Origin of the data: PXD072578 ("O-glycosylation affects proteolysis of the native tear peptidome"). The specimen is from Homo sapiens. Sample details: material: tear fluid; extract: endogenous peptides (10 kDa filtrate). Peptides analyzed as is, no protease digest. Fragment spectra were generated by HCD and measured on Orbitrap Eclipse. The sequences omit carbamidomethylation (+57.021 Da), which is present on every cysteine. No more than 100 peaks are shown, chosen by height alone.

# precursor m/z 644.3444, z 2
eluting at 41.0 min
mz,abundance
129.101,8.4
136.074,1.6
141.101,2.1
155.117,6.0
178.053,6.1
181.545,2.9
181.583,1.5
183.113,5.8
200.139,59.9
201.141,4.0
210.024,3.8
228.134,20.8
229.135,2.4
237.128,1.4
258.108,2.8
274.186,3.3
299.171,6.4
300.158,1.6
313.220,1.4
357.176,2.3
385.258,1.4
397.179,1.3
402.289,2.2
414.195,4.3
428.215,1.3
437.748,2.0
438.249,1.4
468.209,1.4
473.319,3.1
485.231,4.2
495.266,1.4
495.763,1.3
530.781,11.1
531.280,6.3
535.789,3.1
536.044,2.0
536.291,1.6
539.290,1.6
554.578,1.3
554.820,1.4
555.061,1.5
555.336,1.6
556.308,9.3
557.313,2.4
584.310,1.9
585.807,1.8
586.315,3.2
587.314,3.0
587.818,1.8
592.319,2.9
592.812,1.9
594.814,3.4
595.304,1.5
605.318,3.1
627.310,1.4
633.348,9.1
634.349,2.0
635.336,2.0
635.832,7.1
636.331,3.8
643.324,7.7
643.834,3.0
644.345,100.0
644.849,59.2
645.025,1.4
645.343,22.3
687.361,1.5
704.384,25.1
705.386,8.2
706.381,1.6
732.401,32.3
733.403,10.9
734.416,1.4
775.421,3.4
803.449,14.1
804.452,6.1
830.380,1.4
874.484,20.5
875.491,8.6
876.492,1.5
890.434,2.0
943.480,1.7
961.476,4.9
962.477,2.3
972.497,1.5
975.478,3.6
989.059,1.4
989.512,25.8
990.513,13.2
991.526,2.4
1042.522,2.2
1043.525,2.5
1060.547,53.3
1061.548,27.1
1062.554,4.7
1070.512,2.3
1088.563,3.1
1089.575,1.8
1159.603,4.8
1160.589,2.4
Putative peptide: NIADAVACAKRV (prob. 99%)
PTMs: only the fixed ones | Elemental formula: C53H94N18O17S | Calculated monoisotopic mass: 1286.6765 Da | Precursor error: -1.8 ppm | Share of listed intensity explained: 73% | Bond coverage: 10 of 11 | Protein: Lysozyme C (LYZ, P61626) | Precursor neutral mass: 1286.674 Da | Order not shown by the fragments: N1-I2
Fragment matches: 200.139: a2; 201.141: a2 M+1; 228.134: b2; 229.135: b2 M+1; 258.108: int(ADA); 274.186: y2; 299.171: b3; 357.176: int(ADAV); 385.258: y3-NH3; 397.179: b4-NH3; 402.289: y3; 414.195: b4; 437.748: y8 2+; 438.249: y8 2+ M+1; 468.209: b5-NH3; 473.319: y4; 485.231: b5; 495.266: y9 2+; 495.763: y9 2+ M+1; 530.781: y10 2+; 531.280: y10 2+ M+1; 556.308: a6; 557.313: a6 M+1; 584.310: b6; 585.807: b11 2+; 633.348: y5; 634.349: y5 M+1; 635.336: precursor-H2O 2+; 635.832: precursor-NH3 2+; 636.331: precursor-NH3 2+ M+1; 644.345: precursor 2+; 644.849: precursor 2+ M+1; 687.361: y6-NH3; 704.384: y6; 705.386: y6 M+1; 803.449: y7; 804.452: y7 M+1; 874.484: y8; 875.491: y8 M+1; 876.492: y8 M+2; 972.497: y9-NH3; 989.512: y9; 990.513: y9 M+1; 1043.525: y10-NH3; 1060.547: y10; 1061.548: y10 M+1; 1062.554: y10 M+2